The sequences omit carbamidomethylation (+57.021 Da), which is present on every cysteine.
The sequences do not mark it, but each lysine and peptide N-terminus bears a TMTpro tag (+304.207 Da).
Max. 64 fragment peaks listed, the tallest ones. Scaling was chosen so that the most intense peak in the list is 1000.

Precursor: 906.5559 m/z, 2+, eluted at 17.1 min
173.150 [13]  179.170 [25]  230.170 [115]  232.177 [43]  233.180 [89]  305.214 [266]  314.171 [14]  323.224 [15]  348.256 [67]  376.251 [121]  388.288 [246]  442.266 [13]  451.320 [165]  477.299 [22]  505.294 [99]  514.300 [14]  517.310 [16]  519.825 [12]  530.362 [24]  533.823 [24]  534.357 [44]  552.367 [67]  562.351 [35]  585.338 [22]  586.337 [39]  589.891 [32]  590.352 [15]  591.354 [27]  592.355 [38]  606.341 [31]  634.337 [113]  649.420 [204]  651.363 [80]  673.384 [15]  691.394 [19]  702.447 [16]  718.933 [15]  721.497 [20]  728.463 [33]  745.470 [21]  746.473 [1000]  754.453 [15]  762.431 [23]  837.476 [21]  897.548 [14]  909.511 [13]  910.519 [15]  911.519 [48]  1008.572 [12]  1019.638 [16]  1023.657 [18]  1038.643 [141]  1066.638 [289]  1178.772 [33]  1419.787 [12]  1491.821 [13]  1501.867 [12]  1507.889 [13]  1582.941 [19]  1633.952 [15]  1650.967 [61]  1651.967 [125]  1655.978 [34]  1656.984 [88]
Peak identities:
451.32	y1
552.37	y2
649.42	y3
746.47	y4
1178.77	y5
589.89	y5++
718.93	y7++
376.25	b1
505.29	b2
634.34	b3
1066.64	b4
533.82	b4++
534.36	y2-H2O
728.46	y4-H2O
348.26	a1
477.30	a2
606.34	a3
1038.64	a4
897.55	precursor-H2O++
530.36	int. KP
562.35	int. EK
673.38	int. EEK-H2O
691.39	int. EEK
305.21	cleaved tag
Candidate peptides:
1. AEEKPPTK	very high, 99%
Modified residues: only the fixed ones
Molecular formula: C63[13C]21H141N13[15N]6O23
Monoisotopic mass: 1811.0974 Da
Error: -0.1 ppm
Bonds covered: 7 of 7

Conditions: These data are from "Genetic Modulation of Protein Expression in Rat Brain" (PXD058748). Sample source (organism): Rattus norvegicus. Sample details: material: whole brain. Protein digestion was performed with trypsin. MS instrument: Orbitrap Fusion | fragmentation: HCD.